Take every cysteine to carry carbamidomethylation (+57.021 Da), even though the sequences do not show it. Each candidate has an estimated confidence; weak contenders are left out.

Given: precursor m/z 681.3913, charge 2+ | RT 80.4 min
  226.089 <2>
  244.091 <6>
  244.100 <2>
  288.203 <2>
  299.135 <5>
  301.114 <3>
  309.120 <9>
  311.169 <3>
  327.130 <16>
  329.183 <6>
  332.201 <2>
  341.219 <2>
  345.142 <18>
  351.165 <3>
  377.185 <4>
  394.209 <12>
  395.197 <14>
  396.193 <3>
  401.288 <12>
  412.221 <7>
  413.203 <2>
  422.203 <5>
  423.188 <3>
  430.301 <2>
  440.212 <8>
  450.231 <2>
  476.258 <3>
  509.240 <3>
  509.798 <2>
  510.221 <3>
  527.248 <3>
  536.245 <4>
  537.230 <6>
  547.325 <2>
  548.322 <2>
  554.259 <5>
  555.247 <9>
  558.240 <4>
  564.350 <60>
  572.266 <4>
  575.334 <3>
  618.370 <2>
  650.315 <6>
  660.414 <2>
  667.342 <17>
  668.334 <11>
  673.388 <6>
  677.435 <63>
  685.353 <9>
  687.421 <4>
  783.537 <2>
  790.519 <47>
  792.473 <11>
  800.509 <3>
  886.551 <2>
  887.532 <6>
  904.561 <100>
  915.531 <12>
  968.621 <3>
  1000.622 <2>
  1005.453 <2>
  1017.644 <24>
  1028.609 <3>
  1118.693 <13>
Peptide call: ENTINLIYILR
Conf.: 99%
PTMs: none; Formula: C62H104N16O18; Monoisotopic mass: 1360.7715 Da; Bonds covered: 8 of 10; Neutral mass: 1360.768 Da; Residues the ladder does not order: E1-N2, L10-R11
Assignments: 244.091 = b2; 288.203 = y2; 311.169 = int(NTI-H2O); 327.130 = b3-H2O; 329.183 = int(NTI); 341.219 = int(INL); 345.142 = b3; 401.288 = y3; 440.212 = b4-H2O; 547.325 = y4-NH3; 554.259 = b5-H2O; 564.350 = y4; 572.266 = b5; 660.414 = y5-NH3; 667.342 = b6-H2O; 677.435 = y5; 685.353 = b6; 790.519 = y6; 887.532 = y7-NH3; 904.561 = y7; 1000.622 = y8-NH3; 1017.644 = y8; 1118.693 = y9

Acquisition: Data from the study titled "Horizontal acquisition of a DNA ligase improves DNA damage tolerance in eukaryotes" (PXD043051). Organism of origin: Adineta vaga. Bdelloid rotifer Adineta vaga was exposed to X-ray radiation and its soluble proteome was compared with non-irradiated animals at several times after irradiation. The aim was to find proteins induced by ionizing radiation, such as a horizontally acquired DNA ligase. Sample details: material: whole animal soluble protein extract. The peptides come from proteins digested with trypsin. Note that the instrument was timsTOF Pro.